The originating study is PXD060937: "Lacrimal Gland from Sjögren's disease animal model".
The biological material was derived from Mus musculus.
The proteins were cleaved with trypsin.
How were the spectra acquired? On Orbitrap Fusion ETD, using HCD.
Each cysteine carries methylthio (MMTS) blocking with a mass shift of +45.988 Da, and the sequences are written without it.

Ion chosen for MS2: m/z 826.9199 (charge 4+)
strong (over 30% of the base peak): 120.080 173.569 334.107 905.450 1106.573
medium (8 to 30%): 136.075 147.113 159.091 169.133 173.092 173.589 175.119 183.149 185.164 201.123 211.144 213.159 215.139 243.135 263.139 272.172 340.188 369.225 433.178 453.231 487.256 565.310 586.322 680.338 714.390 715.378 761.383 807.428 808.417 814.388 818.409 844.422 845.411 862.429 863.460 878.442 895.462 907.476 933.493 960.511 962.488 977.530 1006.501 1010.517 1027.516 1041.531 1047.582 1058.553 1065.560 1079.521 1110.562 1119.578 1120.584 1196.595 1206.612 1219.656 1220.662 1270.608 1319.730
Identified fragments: 120.080 Imm-F, 136.075 Imm-Y, 175.119 y1, 215.139 a2, 243.135 b2, 340.188 int PLE, 453.231 y7²⁺, 487.256 int PLEF, 565.310 y4, 586.322 int PLEFV, 680.338 y5, 761.383 b7, 844.422 b8-H2O, 845.411 b8-NH3, 862.429 b8, 905.450 y7, 1006.501 y8, 1041.531 b10-NH3, 1058.553 b10, 1119.578 y9, 1120.584 y9 M+1, 1206.612 y10
Peptide call: LEAFTQATPVPLEFVQQAQSLTPQDYNLR (confidence 90%)
Monoisotopic mass: 3303.6776 Da | Error: -8.2 ppm | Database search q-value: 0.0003 | Protein's organism: Mus musculus
Probable co-eluting peptide: ADM[Oxidation]VIEAVFEDLGVK, charge 2, m/z 826.41; its peaks: 147.113 y1, 334.107 b3, 433.178 b4, 807.428 y7, 977.530 y9, 1106.573 y10, 1219.656 y11